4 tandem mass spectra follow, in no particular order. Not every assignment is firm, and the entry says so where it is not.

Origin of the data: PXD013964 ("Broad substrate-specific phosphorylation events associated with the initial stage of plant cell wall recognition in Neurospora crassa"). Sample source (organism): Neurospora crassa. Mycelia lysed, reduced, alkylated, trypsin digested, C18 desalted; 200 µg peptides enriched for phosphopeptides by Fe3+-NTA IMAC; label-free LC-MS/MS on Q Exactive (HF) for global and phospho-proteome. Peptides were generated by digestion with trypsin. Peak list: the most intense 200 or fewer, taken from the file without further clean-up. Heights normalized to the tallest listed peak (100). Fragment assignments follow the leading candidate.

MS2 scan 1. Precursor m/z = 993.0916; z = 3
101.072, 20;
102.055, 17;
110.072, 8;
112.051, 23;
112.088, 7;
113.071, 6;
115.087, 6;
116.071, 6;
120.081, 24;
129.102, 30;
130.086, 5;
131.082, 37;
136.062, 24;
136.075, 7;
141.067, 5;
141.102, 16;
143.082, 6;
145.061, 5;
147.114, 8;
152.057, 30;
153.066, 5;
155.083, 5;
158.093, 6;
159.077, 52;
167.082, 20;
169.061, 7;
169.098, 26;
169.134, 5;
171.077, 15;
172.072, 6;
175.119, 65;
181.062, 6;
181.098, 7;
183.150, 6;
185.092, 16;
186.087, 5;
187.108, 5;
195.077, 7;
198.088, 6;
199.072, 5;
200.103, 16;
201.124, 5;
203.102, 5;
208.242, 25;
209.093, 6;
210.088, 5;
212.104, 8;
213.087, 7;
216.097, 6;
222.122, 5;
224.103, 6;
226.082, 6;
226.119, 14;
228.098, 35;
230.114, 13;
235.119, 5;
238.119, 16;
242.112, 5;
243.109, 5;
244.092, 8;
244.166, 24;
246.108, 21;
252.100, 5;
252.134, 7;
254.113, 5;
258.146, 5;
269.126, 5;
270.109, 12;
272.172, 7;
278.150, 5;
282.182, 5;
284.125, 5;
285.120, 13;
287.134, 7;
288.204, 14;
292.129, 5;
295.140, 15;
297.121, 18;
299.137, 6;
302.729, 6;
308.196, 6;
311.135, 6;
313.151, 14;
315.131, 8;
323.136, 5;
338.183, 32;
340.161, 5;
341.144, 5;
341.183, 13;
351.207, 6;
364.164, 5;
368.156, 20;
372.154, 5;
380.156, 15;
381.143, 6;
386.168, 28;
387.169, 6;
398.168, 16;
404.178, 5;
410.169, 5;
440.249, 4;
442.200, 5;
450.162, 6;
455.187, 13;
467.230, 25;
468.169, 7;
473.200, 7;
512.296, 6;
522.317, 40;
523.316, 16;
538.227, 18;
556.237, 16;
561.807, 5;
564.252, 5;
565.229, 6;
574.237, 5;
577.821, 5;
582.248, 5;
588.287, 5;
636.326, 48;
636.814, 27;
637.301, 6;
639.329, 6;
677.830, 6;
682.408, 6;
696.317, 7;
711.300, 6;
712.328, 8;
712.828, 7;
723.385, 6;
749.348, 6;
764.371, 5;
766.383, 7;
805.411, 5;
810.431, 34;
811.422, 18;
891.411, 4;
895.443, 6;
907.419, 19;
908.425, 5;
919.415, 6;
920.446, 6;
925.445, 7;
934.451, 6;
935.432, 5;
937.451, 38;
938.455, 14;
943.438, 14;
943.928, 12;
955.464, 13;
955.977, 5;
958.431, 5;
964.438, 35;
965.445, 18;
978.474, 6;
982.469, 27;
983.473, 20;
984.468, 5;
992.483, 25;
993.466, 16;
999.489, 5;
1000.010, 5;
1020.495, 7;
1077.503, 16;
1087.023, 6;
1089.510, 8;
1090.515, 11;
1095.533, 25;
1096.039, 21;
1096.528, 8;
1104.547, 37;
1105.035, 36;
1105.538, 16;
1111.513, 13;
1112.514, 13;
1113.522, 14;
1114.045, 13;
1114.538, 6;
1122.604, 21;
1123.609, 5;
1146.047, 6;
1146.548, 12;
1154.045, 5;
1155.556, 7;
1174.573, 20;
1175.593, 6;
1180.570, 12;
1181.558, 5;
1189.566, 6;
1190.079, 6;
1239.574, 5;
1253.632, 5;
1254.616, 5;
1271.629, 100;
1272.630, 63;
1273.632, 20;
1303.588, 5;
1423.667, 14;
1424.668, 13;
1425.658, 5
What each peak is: 175.12 -> y1, 338.18 -> y2, 467.23 -> y3, 582.25 -> y4, 711.30 -> y5, 907.42 -> y7, 964.44 -> y8, 1174.57 -> y10, 1271.63 -> y11, 636.33 -> y11++, 159.08 -> b2, 246.11 -> b3, 404.18 -> b5, 158.09 -> y1-NH3, 565.23 -> y4-NH3, 1253.63 -> y11-H2O, 1254.62 -> y11-NH3, 677.83 -> y12-H3PO4++, 955.46 -> y18-H3PO4++, 1104.55 -> y21-H3PO4++, 141.07 -> b2-H2O, 228.10 -> b3-H2O, 285.12 -> b4-H2O, 386.17 -> b5-H2O, 473.20 -> b6-H2O, 958.43 -> b20-H3PO4++, 131.08 -> a2, 198.09 -> internal ASG-H2O, 216.10 -> internal ASG, 299.14 -> internal PNS, 308.20 -> internal PPL, 102.06 -> imm. E, 112.09 -> imm. R-NH3, 136.08 -> imm. Y, 387.17 -> b5-H2O isotope, 908.43 -> y7 isotope, 965.45 -> y8 isotope, 1272.63 -> y11 isotope, 1273.63 -> y11 2nd isotope
Proposed peptide: SASGTST(+79.97)PNSGSSRPAT(+79.97)PPLGPVEDEYR
Estimated confidence: 25%
Competing matches: SASGTST(+79.97)PNSGSS(+79.97)RPATPPLGPVEDEYR (20%); SASGTST(+79.97)PNSGS(+79.97)SRPATPPLGPVEDEYR (15%); SASGTS(+79.97)TPNSGSSRPAT(+79.97)PPLGPVEDEYR (5%); something else (35%)
Measured neutral mass: 2976.253 Da

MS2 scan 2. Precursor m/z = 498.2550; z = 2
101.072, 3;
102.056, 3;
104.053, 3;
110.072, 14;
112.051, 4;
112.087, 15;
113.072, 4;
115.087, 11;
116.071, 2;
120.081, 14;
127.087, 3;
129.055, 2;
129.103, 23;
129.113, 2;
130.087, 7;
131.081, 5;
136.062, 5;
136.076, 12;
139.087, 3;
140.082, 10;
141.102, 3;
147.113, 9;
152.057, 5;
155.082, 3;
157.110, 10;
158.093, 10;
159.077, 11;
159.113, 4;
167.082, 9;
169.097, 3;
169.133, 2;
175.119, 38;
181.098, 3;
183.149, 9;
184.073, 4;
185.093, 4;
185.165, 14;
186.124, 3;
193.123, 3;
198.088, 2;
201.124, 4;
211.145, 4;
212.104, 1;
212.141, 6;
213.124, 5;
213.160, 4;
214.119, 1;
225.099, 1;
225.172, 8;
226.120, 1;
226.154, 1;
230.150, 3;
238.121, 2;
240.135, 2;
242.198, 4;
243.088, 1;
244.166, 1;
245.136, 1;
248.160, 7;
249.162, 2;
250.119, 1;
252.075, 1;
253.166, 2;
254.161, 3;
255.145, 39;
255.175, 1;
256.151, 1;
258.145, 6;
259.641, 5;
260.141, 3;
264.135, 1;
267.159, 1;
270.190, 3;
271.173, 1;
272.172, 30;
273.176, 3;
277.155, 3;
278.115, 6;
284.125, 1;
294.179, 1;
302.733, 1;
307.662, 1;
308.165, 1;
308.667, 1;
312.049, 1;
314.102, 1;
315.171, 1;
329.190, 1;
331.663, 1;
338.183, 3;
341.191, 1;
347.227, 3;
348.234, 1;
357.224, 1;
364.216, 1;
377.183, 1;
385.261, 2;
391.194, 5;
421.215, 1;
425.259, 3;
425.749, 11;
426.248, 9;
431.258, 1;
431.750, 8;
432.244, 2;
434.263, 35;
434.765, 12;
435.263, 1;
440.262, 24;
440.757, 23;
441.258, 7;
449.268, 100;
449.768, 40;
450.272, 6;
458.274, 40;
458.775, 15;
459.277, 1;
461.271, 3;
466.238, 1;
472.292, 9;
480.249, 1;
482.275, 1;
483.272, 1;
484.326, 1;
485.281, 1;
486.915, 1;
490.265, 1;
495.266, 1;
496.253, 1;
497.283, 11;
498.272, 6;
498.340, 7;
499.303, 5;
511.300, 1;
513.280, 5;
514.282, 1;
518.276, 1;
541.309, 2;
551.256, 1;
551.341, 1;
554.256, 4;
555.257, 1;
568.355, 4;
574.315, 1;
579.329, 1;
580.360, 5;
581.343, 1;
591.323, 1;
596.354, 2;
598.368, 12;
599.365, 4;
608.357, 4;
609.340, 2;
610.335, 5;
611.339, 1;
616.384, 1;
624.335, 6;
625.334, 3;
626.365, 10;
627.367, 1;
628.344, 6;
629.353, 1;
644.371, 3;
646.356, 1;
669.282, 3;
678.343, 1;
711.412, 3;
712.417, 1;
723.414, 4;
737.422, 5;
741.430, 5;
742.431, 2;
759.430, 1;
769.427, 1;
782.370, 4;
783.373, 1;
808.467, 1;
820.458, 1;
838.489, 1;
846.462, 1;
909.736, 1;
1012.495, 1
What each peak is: 175.12 -> y1, 272.17 -> y2, 385.26 -> y3, 472.29 -> y4, 270.19 -> b2, 357.22 -> b3, 157.11 -> y1-H2O, 158.09 -> y1-NH3, 254.16 -> y2-H2O, 255.15 -> y2-NH3, 541.31 -> y5-H3PO4, 628.34 -> y6-H3PO4, 741.43 -> y7-H3PO4, 253.17 -> b2-NH3, 513.28 -> b5-H3PO4, 626.37 -> b6-H3PO4, 723.41 -> b7-H3PO4, 129.11 -> a1, 242.20 -> a2, 449.27 -> prec-H3PO4++, 112.09 -> imm. R-NH3, 256.15 -> y2-NH3 isotope, 273.18 -> y2 isotope, 449.77 -> prec-H3PO4++ isotope, 450.27 -> prec-H3PO4++ 2nd isotope, 514.28 -> b5-H3PO4 isotope, 627.37 -> b6-H3PO4 isotope, 629.35 -> y6-H3PO4 isotope, 742.43 -> y7-H3PO4 isotope
Proposed peptide: RISS(+79.97)SLPR
Estimated confidence: 70%
Competing matches: RIS(+79.97)SSLPR (20%); RISSS(+79.97)LPR (10%)
Measured neutral mass: 994.495 Da

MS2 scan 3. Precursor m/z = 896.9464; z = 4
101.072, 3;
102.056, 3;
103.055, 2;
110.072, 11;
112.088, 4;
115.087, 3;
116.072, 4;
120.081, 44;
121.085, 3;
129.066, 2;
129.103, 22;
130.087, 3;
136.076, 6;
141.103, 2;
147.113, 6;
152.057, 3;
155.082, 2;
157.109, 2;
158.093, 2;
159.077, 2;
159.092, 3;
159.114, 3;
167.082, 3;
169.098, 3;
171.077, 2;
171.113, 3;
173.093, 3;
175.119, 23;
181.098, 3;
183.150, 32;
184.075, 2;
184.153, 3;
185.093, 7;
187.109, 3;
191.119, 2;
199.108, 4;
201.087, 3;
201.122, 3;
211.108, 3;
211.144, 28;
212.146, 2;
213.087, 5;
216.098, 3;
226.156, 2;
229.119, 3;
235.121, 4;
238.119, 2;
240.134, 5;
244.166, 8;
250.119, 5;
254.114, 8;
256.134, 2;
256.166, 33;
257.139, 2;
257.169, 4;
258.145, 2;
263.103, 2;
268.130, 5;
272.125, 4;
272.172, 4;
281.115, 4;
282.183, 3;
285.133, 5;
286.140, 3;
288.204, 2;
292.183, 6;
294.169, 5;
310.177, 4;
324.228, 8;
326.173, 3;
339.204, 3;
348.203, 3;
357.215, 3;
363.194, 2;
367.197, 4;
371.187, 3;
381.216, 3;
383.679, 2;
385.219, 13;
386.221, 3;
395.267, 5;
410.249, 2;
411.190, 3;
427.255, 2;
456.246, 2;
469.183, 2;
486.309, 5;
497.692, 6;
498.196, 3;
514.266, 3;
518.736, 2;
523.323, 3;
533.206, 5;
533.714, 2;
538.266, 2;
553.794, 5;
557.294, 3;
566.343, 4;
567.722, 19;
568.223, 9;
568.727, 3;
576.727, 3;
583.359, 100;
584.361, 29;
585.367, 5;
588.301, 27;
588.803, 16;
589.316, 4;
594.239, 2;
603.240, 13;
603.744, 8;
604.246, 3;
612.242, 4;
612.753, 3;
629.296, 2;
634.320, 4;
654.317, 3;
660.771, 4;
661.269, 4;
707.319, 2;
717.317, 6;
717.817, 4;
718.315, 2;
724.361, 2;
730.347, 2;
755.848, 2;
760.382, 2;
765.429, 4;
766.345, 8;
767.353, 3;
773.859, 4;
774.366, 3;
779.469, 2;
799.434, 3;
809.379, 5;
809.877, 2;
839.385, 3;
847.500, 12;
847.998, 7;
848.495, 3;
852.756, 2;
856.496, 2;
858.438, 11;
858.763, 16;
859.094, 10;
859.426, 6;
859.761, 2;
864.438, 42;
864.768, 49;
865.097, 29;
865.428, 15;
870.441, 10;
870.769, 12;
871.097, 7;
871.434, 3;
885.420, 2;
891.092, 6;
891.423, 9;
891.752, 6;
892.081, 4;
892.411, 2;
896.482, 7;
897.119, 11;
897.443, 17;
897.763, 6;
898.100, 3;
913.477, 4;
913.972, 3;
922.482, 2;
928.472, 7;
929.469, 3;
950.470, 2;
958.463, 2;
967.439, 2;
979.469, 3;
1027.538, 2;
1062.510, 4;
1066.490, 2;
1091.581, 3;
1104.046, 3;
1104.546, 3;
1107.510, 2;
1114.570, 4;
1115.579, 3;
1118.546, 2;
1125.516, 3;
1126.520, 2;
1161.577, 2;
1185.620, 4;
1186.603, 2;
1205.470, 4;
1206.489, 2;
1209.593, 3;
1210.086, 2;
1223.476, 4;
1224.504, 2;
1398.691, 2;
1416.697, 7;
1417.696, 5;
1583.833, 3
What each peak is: 175.12 -> y1, 288.20 -> y2, 486.31 -> y4, 583.36 -> y5, 292.18 -> y5++, 799.43 -> y7, 928.47 -> y8, 1027.54 -> y9, 514.27 -> y9++, 1114.57 -> y10, 1185.62 -> y11, 1583.83 -> y15, 294.17 -> b2, 469.18 -> b7++, 497.69 -> b8++, 533.21 -> b9++, 576.73 -> b10++, 1223.48 -> b11, 612.24 -> b11++, 660.77 -> b12++, 717.32 -> b13++, 773.86 -> b14++, 809.38 -> b15++, 157.11 -> y1-H2O, 158.09 -> y1-NH3, 363.19 -> b3-H3PO4, 724.36 -> b6-H3PO4, 839.39 -> b7-H3PO4, 967.44 -> b9-H3PO4, 567.72 -> b10-H2O++, 1125.52 -> b11-H3PO4, 1205.47 -> b11-H2O, 603.24 -> b11-H2O++, 760.38 -> b15-H3PO4++, 216.10 -> internal GAS, 240.13 -> internal ASV-H2O, 254.11 -> internal PSS-H2O, 258.15 -> internal ASV, 268.13 -> internal PTS-H2O, 272.13 -> internal PSS, 282.18 -> internal APL, 286.14 -> internal PTS, 324.23 -> internal PLL, 395.27 -> internal APLL, 411.19 -> internal TDPP, 557.29 -> internal PTSIAS, 102.06 -> imm. E, 110.07 -> imm. H, 112.09 -> imm. R-NH3, 120.08 -> imm. F, 121.09 -> imm. F isotope, 498.20 -> b8++ isotope, 568.22 -> b10-H2O++ isotope, 568.73 -> b10-H2O++ 2nd isotope, 584.36 -> y5 isotope, 585.37 -> y5 2nd isotope, 603.74 -> b11-H2O++ isotope, 604.25 -> b11-H2O++ 2nd isotope, 661.27 -> b12++ isotope, 717.82 -> b13++ isotope, 718.32 -> b13++ 2nd isotope, 774.37 -> b14++ isotope, 809.88 -> b15++ isotope, 929.47 -> y8 isotope, 1115.58 -> y10 isotope, 1126.52 -> b11-H3PO4 isotope
Proposed peptide: RHS(+79.97)FVDDGASAPLLAPSSLPTSIASVETDPPTLR
Estimated confidence: 98%
Modified residues: phosphorylation on S3
Molecular formula: C153H247N42O55P
Intensity explained: 37%
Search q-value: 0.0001
Measured neutral mass: 3583.756 Da

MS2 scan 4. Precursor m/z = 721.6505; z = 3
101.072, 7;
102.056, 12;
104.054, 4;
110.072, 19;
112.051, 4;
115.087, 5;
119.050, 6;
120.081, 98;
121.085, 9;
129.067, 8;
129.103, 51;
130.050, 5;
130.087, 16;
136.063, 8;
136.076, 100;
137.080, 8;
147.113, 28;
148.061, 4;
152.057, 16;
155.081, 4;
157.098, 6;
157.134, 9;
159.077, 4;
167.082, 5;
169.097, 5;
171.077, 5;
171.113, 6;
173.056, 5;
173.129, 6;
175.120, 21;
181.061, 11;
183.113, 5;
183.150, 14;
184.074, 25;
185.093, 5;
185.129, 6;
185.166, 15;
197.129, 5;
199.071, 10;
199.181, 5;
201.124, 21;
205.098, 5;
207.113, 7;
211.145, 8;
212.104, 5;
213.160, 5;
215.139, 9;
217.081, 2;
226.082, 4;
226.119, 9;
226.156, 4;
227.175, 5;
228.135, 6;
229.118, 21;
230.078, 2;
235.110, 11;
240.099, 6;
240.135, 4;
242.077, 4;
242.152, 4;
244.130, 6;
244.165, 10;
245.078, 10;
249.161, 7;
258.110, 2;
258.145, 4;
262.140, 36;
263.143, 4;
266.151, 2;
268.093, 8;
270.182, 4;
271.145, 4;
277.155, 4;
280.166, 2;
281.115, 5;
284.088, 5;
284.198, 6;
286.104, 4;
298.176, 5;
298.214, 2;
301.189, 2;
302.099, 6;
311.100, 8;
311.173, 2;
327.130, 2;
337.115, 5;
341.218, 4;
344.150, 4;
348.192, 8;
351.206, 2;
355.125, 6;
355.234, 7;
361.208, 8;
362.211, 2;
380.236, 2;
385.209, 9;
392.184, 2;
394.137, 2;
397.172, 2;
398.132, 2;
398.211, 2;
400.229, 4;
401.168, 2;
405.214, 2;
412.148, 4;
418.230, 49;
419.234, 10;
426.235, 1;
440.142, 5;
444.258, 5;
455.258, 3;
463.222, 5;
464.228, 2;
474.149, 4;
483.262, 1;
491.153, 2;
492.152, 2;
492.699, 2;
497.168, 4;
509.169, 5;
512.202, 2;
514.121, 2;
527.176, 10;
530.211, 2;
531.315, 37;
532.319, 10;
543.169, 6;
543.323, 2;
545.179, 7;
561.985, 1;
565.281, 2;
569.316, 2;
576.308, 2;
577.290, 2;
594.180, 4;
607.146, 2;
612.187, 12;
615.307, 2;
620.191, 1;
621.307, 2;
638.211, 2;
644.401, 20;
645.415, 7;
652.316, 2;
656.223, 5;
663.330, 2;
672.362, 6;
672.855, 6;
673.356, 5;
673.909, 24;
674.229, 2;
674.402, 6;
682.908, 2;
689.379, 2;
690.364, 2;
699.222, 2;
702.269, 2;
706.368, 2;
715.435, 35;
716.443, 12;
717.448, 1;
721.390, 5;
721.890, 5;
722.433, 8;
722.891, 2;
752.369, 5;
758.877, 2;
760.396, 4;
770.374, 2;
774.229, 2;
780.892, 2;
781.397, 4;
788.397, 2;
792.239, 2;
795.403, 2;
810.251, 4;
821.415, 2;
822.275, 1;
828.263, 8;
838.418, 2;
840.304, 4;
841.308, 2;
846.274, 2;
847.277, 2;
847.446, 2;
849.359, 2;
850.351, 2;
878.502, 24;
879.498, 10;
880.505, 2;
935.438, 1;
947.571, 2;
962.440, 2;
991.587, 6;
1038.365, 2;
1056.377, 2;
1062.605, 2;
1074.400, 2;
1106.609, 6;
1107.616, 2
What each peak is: 147.11 -> y1, 262.14 -> y2, 361.21 -> y3, 418.23 -> y4, 531.32 -> y5, 644.40 -> y6, 715.44 -> y7, 878.50 -> y8, 991.59 -> y9, 1106.61 -> y10, 130.05 -> b1, 129.10 -> y1-H2O, 130.09 -> y1-NH3, 244.13 -> y2-H2O, 199.07 -> b2-H3PO4, 286.10 -> b3-H3PO4, 545.18 -> b6-H3PO4, 674.23 -> b7-H3PO4, 846.27 -> b9-H3PO4, 102.06 -> a1, 270.18 -> internal LGV, 284.09 -> internal GDE-H2O, 284.20 -> internal ILG, 298.21 -> internal AIL, 302.10 -> internal GDE, 348.19 -> internal LYA, 355.23 -> internal AILG, 385.21 -> internal LGVD, 392.18 -> internal DLY, 401.17 -> internal GDLD, 463.22 -> internal DLYA, 136.08 -> imm. Y, 137.08 -> imm. Y isotope, 263.14 -> y2 isotope, 362.21 -> y3 isotope, 419.23 -> y4 isotope, 464.23 -> internal DLYA isotope, 532.32 -> y5 isotope, 716.44 -> y7 isotope, 717.45 -> y7 2nd isotope, 847.28 -> b9-H3PO4 isotope, 879.50 -> y8 isotope, 880.51 -> y8 2nd isotope, 1107.62 -> y10 isotope
Proposed peptide: (+42.01)-SS(+79.97)SSGDEGDLDLYAILGVDK
Estimated confidence: 35%
Competing matches: (+42.01)-SSSS(+79.97)GDEGDLDLYAILGVDK (30%); (+42.01)-SSS(+79.97)SGDEGDLDLYAILGVDK (20%); (+42.01)-S(+79.97)SSSGDEGDLDLYAILGVDK (10%)
Measured neutral mass: 2161.930 Da